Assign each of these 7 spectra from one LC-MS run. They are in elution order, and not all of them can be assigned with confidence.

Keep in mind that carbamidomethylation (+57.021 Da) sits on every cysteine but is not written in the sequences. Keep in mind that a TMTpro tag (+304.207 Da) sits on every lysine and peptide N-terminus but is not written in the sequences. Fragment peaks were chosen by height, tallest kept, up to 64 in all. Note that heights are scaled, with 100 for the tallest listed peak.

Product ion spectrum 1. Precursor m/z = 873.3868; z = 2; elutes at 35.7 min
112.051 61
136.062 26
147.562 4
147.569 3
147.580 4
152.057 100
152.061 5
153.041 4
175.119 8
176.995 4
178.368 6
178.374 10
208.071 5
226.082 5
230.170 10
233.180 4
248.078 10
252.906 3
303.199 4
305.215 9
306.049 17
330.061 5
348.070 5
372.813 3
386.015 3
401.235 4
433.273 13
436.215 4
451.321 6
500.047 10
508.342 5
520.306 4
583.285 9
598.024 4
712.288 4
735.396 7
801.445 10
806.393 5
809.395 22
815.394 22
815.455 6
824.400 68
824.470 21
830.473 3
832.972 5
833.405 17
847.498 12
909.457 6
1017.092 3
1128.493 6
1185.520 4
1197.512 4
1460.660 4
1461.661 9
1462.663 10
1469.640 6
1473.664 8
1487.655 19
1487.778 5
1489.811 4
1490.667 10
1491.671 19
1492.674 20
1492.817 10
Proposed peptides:
1. QSSGASSSS(ph)FSSSR - 50%
2. QSSGASSS(ph)SFSSSR - 35%
3. QSSGAS(ph)SSSFSSSR - 5%
4. QSSGASS(ph)SSFSSSR - 5%
Measured neutral mass: 1744.759 Da
Peak identities, taking the likeliest candidate: 175.12 y1 | 436.22 y4 | 583.29 y5 | 433.27 b1 | 520.31 b2 | 735.40 b5 | 909.46 b7 | 1128.49 y12-H3PO4 | 824.40 p-H3PO4^2+ | 305.22 cleaved tag

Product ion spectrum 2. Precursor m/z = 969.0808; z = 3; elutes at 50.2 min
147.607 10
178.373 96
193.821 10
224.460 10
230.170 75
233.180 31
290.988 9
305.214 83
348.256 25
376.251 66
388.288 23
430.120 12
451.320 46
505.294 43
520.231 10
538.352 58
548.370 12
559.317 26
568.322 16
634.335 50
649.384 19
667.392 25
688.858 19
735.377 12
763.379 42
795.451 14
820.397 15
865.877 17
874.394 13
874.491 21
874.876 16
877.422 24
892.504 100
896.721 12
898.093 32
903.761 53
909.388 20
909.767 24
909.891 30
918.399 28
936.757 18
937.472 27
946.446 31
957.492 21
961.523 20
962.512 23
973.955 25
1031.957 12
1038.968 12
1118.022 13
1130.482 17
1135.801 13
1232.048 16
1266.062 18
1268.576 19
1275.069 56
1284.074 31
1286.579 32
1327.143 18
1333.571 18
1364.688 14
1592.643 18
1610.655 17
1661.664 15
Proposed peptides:
1. AEEEGGS(ph)EEEGSDRS(ph)PQESK - 98%
Measured neutral mass: 2904.221 Da
Peak identities: 451.32 y1 | 538.35 y2 | 667.39 y3 | 795.45 y4 | 892.50 y5 | 376.25 b1 | 505.29 b2 | 634.34 b3 | 763.38 b4 | 820.40 b5 | 877.42 b6 | 649.38 y3-H2O | 874.49 y5-H2O | 961.52 y6-H3PO4 | 559.32 y7-H3PO4^2+ | 688.86 y10-H3PO4^2+ | 946.45 b7-H3PO4 | 1333.57 b10-H3PO4 | 1592.64 b13-H3PO4 | 874.88 b14-H3PO4^2+ | 348.26 a1 | 305.21 cleaved tag

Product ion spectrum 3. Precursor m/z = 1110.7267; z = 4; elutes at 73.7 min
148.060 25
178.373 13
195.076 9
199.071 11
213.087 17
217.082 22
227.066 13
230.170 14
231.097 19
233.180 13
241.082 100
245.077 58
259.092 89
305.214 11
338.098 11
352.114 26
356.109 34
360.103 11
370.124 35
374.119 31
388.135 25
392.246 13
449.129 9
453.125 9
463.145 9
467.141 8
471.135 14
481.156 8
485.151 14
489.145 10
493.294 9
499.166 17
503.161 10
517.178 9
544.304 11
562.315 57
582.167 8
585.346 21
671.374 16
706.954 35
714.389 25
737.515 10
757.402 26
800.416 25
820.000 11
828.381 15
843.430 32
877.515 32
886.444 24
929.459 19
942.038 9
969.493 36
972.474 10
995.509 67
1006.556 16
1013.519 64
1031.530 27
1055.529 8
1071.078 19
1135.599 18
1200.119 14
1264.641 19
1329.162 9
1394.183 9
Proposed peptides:
1. KKNEPEDEEEEEEEEEEEDDEEEEEDEE - 99%
Measured neutral mass: 4438.878 Da
Peak identities: 148.06 y1 | 737.52 b1 | 706.95 b4^2+ | 820.00 b6^2+ | 877.52 b7^2+ | 585.35 b7^3+ | 942.04 b8^2+ | 1006.56 b9^2+ | 671.37 b9^3+ | 1071.08 b10^2+ | 714.39 b10^3+ | 1135.60 b11^2+ | 757.40 b11^3+ | 1200.12 b12^2+ | 800.42 b12^3+ | 1264.64 b13^2+ | 843.43 b13^3+ | 1329.16 b14^2+ | 886.44 b14^3+ | 929.46 b15^3+ | 972.47 b16^3+ | 259.09 y2-H2O | 374.12 y3-H2O | 503.16 y4-H2O | 360.10 int EDD | 370.12 int EEE-H2O | 388.14 int EEE | 489.15 int EEDD | 517.18 int EEEE | 305.21 cleaved tag

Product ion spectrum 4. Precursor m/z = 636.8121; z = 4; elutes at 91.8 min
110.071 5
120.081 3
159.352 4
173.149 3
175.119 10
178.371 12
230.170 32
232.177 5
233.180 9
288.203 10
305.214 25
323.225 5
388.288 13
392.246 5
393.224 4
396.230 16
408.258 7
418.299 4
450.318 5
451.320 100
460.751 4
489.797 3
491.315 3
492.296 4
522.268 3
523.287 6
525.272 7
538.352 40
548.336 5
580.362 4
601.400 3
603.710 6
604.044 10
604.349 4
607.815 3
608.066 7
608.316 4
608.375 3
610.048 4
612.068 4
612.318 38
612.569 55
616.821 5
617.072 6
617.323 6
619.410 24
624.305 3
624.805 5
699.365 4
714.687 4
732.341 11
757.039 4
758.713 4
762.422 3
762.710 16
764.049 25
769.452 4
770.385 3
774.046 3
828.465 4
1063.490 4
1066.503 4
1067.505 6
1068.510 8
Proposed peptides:
1. MKDTDS(ph)EEEIREAFR - 95%
2. MKDT(ph)DSEEEIREAFR - 5%
Measured neutral mass: 2543.219 Da
Peak identities, taking the likeliest candidate: 175.12 y1 | 393.22 y3 | 522.27 y4 | 396.23 y6^2+ | 460.75 y7^2+ | 525.27 y8^2+ | 492.30 b3^2+ | 624.31 y10-H3PO4^2+ | 732.34 y12-H3PO4^2+ | 699.37 b7-H3PO4^2+ | 1067.51 b12-H2O^2+ | 408.26 a1 | 612.32 p-H3PO4^4+ | 120.08 imm. F | 305.21 cleaved tag | 612.57 p-H3PO4^4+ isotope

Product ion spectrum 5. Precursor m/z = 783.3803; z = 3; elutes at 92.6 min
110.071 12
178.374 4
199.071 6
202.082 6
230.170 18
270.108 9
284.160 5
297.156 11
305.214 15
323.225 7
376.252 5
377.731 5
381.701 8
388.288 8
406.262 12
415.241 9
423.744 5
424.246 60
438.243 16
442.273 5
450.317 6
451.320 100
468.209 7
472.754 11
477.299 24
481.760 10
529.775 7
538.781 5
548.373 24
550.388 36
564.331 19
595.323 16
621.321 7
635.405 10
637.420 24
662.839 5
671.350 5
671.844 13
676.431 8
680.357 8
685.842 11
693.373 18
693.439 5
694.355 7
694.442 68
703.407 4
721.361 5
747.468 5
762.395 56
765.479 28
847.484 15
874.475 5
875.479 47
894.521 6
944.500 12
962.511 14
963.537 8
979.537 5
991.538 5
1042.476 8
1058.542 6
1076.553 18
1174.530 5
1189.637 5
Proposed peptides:
1. TASES(ph)ISNLS(ph)EAGSVK - 99%
Measured neutral mass: 2347.119 Da
Peak identities: 451.32 y1 | 550.39 y2 | 637.42 y3 | 694.44 y4 | 765.48 y5 | 894.52 y6 | 406.26 b1 | 477.30 b2 | 564.33 b3 | 693.37 b4 | 1174.53 b8 | 676.43 y4-H2O | 747.47 y5-H2O | 963.54 y7-H3PO4 | 762.40 b5-H3PO4 | 875.48 b6-H3PO4 | 962.51 b7-H3PO4 | 1042.48 b7-H2O | 1076.55 b8-H3PO4 | 1189.64 b9-H3PO4 | 202.08 int SN | 305.21 cleaved tag

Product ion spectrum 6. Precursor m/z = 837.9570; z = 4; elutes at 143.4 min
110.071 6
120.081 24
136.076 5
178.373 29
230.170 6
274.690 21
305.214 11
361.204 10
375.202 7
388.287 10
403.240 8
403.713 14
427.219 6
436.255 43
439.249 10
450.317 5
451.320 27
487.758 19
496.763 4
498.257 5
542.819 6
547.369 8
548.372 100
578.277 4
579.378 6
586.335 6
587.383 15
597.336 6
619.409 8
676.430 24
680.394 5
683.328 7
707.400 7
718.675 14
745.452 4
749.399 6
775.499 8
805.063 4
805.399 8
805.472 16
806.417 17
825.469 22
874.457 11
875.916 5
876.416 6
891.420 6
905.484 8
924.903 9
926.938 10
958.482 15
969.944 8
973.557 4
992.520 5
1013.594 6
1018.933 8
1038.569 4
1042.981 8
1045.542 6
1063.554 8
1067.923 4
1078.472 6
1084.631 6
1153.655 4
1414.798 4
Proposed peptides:
1. MPS(ph)FGVSAPGKPSLEASLEVGAPK - 99%
Measured neutral mass: 3347.799 Da
Peak identities: 451.32 y1 | 548.37 y2 | 274.69 y2^2+ | 619.41 y3 | 676.43 y4 | 775.50 y5 | 436.26 b1 | 874.46 b11^2+ | 749.40 b4-H3PO4 | 806.42 b5-H3PO4 | 905.48 b6-H3PO4 | 992.52 b7-H3PO4 | 1063.55 b8-H3PO4 | 825.47 b11-H3PO4^2+ | 1038.57 b15-H3PO4^2+ | 427.22 int PSLE | 498.26 int PSLEA | 587.38 int PGK | 120.08 imm. F | 305.21 cleaved tag

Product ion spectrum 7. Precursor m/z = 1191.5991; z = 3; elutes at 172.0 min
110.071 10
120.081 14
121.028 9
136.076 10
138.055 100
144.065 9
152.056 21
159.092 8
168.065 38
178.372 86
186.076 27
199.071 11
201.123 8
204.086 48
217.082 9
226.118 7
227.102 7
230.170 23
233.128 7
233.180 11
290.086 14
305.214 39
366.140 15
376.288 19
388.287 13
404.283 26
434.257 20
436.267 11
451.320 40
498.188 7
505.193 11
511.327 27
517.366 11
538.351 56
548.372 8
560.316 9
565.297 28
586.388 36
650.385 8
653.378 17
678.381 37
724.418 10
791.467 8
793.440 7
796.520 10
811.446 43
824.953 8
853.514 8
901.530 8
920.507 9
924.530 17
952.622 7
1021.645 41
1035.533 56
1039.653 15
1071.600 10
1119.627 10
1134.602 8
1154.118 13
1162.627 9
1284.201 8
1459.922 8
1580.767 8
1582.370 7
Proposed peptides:
1. VLS(ph)PLRSPPLLGSES(ph)PYEDFLSADSK - 55%
2. VLS(ph)PLRS(ph)PPLLGSESPYEDFLSADSK - 20%
3. VLS(ph)PLRSPPLLGS(ph)ESPYEDFLSADSK - 10%
4. VLS(ph)PLRSPPLLGSESPY(ph)EDFLSADSK - 5%
Measured neutral mass: 3571.775 Da
Peak identities, taking the likeliest candidate: 451.32 y1 | 538.35 y2 | 653.38 y3 | 724.42 y4 | 811.45 y5 | 924.53 y6 | 1071.60 y7 | 404.28 b1 | 517.37 b2 | 793.44 y5-H2O | 586.39 b3-H3PO4 | 796.52 b5-H3PO4 | 952.62 b6-H3PO4 | 1039.65 b7-H3PO4 | 1119.63 b7-H2O | 560.32 b7-H2O^2+ | 1459.92 b11-H3PO4 | 376.29 a1 | 505.19 int PYED | 120.08 imm. F | 136.08 imm. Y | 305.21 cleaved tag

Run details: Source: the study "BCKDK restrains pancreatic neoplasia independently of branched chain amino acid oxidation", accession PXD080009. Material from Mus musculus was analysed. Sample details: material: pancreas tissue; extract: phosphopeptide enrichment (Fe-NTA). The digestion used trypsin. The peptide ions were fragmented by HCD; the mass spectrometer was Orbitrap Fusion Lumos.